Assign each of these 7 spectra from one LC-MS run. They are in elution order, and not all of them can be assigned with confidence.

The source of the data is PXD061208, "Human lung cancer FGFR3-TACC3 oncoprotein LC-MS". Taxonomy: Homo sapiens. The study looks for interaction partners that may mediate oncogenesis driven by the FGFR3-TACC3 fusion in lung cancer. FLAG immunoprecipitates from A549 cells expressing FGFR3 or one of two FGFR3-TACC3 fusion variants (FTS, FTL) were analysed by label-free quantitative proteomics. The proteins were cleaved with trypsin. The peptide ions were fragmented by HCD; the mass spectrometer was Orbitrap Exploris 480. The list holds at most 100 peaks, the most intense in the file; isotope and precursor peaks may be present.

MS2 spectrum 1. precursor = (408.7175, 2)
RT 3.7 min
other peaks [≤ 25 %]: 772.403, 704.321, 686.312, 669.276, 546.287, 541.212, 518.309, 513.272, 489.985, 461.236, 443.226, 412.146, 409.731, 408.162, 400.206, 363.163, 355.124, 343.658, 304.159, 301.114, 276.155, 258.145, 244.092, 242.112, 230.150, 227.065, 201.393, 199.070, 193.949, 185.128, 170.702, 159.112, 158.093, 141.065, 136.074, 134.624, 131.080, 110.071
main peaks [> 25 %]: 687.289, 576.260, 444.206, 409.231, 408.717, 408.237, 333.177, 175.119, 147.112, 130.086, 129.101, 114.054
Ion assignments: none
Peptide matches: no peptide assigned

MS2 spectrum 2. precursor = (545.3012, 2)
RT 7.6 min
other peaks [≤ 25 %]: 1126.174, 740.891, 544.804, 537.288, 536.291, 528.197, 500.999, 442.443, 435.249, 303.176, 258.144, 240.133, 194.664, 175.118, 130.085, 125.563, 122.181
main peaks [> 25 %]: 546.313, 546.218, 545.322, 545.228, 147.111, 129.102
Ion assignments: none
Peptide matches: no peptide assigned

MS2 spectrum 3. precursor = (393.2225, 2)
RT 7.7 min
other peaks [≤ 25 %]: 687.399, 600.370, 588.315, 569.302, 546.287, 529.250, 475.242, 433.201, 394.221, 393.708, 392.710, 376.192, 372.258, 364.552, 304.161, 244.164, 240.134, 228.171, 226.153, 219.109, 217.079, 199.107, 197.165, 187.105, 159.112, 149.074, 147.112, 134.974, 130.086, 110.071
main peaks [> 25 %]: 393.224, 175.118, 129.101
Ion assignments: none
Peptide matches: no reliable match

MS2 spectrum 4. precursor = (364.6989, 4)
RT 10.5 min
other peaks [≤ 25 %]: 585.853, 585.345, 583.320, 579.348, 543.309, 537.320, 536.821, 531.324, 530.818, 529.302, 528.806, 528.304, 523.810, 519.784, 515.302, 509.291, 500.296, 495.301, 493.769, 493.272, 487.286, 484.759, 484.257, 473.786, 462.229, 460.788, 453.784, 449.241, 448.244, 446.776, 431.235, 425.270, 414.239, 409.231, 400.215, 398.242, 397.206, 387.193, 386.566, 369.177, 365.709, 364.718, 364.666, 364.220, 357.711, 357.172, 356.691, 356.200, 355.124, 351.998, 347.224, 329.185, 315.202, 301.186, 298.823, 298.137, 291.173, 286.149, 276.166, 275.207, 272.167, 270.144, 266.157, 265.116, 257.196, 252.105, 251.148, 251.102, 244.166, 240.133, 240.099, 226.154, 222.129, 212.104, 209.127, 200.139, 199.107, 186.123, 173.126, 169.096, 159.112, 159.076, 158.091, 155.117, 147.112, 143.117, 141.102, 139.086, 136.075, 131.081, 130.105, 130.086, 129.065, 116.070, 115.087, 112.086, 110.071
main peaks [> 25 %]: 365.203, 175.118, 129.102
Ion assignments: none
Peptide matches: no confident match

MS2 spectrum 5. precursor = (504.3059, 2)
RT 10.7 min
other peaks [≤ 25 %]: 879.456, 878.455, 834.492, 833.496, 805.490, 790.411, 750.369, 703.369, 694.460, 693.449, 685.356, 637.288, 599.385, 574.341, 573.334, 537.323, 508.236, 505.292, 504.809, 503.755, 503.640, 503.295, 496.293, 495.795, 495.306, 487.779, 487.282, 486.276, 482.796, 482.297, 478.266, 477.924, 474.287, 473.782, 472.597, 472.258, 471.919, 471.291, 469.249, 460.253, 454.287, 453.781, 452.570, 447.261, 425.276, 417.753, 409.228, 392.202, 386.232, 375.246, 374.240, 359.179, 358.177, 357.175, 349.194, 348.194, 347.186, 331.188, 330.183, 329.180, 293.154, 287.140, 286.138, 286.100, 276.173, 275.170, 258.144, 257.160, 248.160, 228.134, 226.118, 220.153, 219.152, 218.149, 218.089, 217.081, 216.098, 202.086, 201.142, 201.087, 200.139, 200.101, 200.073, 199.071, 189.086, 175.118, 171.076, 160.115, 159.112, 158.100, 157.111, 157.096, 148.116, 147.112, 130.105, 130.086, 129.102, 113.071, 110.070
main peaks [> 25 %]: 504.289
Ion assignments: none
Peptide matches: unassigned

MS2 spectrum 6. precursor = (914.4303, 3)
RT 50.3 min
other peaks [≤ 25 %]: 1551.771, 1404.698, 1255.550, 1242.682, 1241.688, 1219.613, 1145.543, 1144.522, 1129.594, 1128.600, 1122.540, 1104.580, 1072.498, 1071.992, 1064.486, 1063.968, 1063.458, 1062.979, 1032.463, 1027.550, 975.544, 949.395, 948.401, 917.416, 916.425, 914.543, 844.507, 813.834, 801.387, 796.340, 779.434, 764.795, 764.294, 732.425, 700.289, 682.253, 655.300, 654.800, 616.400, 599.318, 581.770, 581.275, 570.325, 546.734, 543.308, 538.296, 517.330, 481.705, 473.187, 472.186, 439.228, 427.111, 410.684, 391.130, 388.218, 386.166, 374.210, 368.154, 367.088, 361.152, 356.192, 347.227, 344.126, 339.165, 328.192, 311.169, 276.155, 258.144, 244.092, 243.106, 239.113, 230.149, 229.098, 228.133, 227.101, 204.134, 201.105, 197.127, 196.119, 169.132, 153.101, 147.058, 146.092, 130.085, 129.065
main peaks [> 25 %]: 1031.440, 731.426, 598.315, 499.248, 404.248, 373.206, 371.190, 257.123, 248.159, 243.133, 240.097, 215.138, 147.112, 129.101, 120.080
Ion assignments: none
Peptide matches: no reliable match

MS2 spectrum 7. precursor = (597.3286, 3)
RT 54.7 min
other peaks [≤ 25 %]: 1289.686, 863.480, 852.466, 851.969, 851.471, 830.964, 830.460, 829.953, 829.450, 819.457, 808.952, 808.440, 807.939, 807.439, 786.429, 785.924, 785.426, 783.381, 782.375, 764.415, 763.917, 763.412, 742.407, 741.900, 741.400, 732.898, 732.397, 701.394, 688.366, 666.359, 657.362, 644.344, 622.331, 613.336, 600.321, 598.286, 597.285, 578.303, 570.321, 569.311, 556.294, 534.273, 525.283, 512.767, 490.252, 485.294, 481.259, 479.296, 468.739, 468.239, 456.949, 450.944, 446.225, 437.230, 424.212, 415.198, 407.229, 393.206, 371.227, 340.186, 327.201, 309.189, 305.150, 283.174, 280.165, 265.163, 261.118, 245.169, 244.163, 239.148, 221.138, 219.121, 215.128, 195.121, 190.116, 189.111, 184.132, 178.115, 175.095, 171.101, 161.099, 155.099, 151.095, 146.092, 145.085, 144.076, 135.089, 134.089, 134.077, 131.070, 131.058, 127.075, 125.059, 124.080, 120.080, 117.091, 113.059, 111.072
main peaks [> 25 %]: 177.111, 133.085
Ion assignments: none
Peptide matches: unassigned